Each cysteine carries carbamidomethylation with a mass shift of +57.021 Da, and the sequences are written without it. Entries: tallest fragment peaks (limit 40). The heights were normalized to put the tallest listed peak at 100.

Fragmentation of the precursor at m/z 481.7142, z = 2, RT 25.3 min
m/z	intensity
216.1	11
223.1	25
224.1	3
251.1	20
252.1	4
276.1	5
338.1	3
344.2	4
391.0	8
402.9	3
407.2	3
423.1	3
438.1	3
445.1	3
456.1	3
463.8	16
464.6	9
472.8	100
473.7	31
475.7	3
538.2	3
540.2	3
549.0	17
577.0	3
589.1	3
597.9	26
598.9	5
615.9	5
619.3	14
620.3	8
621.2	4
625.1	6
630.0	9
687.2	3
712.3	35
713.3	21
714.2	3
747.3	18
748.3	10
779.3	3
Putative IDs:
- SYSSFDTR (very strong)
Modifications: none; Calculated mass: 961.4141 Da
Annotated peaks: p-H2O++ 472.8, y6+ 712.3, a2+ 223.1, y6+ M+1 713.3, b2+ 251.1, y3+ 391.0, y5+ 625.1, y2+ 276.1, b3+ 338.1, b4-H2O+ 407.2, b6+ 687.2, y4+ 538.2

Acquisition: Protein cleavage by trypsin. MS/MS fragmentation: CID. Fragment masses are of low resolution, good to about 0.5 m/z.